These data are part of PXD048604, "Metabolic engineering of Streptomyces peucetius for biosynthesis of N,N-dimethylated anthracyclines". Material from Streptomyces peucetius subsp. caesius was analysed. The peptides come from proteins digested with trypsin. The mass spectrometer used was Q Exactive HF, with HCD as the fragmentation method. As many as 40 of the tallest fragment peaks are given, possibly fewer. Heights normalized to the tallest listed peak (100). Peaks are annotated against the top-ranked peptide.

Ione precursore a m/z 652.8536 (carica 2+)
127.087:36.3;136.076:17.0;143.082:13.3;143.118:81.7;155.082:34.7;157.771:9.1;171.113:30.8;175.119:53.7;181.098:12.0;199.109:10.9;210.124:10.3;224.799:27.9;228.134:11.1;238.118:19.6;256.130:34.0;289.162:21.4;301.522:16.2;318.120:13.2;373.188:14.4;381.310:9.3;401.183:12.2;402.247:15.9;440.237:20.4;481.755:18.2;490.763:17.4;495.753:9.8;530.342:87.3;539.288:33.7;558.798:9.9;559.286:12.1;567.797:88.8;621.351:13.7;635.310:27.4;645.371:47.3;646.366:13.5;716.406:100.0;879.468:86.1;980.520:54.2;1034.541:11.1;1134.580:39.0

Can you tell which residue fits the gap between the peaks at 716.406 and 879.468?
gap=163.062; residue=tyrosine (Y); residue mass=163.063

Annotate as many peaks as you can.
internal GP-CO (127.087), immonium Y (136.076), a(2) (143.118), internal GP (155.082), b(2) (171.113), y(1) (175.119), internal PT-H2O (181.098), internal PT (199.109), b(3)-H2O (210.124), b(3) (228.134), internal GPT-H2O (238.118), internal GPT (256.130), y(2) (289.162), y(3) (402.247), y(7)++ (440.237), y(8)-H2O++ (481.755), y(8)++ (490.763), y(4) (530.342), y(9)++ (539.288), y(10)-H2O++ (558.798), y(10)-NH3++ (559.286), y(10)++ (567.797), y(5) (645.371), y(6) (716.406), y(7) (879.468), y(8) (980.520), y(10) (1134.580)

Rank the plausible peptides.
  GIGPTYADKINR (high, 99%)

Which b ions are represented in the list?
b2 and b3.

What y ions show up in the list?
y1, y2, y3, y4, y5, y6, y7, y8, y9 and y10.